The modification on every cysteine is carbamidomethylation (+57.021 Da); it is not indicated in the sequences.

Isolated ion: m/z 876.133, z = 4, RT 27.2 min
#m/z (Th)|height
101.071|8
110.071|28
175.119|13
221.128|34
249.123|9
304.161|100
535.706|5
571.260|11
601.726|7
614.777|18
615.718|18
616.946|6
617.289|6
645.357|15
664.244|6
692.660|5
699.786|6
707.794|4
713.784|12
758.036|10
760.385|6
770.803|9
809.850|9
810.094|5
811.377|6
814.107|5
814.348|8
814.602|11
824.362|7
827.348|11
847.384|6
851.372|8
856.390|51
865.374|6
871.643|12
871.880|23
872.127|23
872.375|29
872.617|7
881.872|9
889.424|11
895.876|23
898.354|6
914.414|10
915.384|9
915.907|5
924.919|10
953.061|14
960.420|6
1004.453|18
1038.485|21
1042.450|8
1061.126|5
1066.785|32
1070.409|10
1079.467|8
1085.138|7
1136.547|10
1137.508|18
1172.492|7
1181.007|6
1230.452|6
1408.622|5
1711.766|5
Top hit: TFQCSHHGDCPVGGLHPTVGESHDEDLLDER
Assignment confidence: 99%
Lower-ranked matches: none found
Mods: only the fixed ones
Share of listed intensity explained: 85%
Cleavages seen: 19 of 30
Protein match: Alveolin domain containing intermediate filament IMC14 (BN1205_073840, V4YVB5)
Residues: 666-696
Protein's organism: Toxoplasma gondii
Measured neutral mass: 3500.503 Da
Stretches of unproven order: T1-F2, C4-H6, G8-D9, P17-E21, L27-D29
Annotation:
175.119	y1
304.161	y2
645.357	y5
760.385	y6
889.424	y7
1004.453	y8
571.260	y9++
614.777	y10++
1711.766	y15
856.390	y15++
924.919	y16++
616.946	y16+++
1038.485	y19++
692.660	y19+++
1136.547	y21++
758.036	y21+++
811.377	y22+++
914.414	y25+++
1042.450	y28+++
1085.138	y29+++
814.107	y29++++
249.123	b2
898.354	b7
1070.409	b9
535.706	b9++
1230.452	b10
615.718	b10++
664.244	b11++
713.784	b12++
770.803	b14++
827.348	b15++
895.876	b16++
1137.508	b21++
1181.007	b22++
953.061	b26+++
1066.785	b29+++
847.384	y15-H2O++
915.907	y16-H2O++
1172.492	b22-NH3++
221.128	a2
871.643	precursor-H2O++++
871.880	precursor-NH3++++
101.071	immonium Q
110.071	immonium H
872.127	precursor-NH3++++ iso1
872.375	precursor-NH3++++ iso2

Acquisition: Organism(s): Toxoplasma gondii RH. Peptides were produced with trypsin as the protease. Instrument: Q Exactive.